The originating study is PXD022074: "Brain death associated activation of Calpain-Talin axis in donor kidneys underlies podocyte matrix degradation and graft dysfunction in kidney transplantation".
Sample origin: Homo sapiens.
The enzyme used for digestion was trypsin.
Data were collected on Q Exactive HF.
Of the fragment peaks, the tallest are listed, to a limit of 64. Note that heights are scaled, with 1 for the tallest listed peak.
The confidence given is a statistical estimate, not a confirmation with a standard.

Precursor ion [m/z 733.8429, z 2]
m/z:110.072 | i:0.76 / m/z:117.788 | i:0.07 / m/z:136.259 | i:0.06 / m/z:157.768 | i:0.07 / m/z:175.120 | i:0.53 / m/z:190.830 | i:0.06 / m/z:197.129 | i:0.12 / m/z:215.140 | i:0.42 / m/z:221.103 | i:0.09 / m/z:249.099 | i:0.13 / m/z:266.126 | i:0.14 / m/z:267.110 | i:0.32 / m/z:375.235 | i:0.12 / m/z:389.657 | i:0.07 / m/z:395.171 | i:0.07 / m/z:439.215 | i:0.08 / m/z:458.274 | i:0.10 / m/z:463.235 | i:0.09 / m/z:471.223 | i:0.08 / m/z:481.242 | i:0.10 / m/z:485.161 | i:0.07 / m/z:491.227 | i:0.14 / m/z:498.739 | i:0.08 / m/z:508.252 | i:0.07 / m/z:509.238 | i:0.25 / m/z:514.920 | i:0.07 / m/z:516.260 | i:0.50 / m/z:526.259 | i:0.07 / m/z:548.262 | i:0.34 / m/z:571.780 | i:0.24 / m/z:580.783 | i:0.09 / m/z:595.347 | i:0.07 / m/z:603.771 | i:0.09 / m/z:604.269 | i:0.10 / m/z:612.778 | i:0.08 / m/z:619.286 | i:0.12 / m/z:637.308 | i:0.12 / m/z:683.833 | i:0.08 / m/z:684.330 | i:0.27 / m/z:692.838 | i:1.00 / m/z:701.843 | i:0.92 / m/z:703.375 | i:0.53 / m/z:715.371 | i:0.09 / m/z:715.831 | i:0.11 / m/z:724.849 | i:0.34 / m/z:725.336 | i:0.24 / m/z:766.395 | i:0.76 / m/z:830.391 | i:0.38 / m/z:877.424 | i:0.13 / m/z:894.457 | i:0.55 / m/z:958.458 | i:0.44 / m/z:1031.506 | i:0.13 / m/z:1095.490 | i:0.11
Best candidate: EIEHQGNHM(ox)TVR (0.99)
Modified residues: oxidation on M9
Theoretical neutral mass: 1465.6732 Da
Mass error: -1.3 ppm
Matched intensity: 64%
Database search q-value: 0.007
Protein match: Retinol-binding protein 5 (RBP5, P82980)
Residues: 42-53
Taxon: Homo sapiens
Ions assigned:
175.12	y1
375.24	y3
830.39	y7
958.46	y8
1095.49	y9
548.26	y9^2+
612.78	y10^2+
509.24	b4
458.27	y4-64
766.40	y7-64
894.46	y8-64
471.22	y8-17^2+
516.26	y9-64^2+
580.78	y10-64^2+
603.77	y10-18^2+
604.27	y10-17^2+
491.23	b4-18
619.29	b5-18
215.14	a2
481.24	a4
701.84	prec-64^2+
724.85	prec-18^2+
725.34	prec-17^2+
395.17	internal EHQ
508.25	internal IEHQ
110.07	imm. H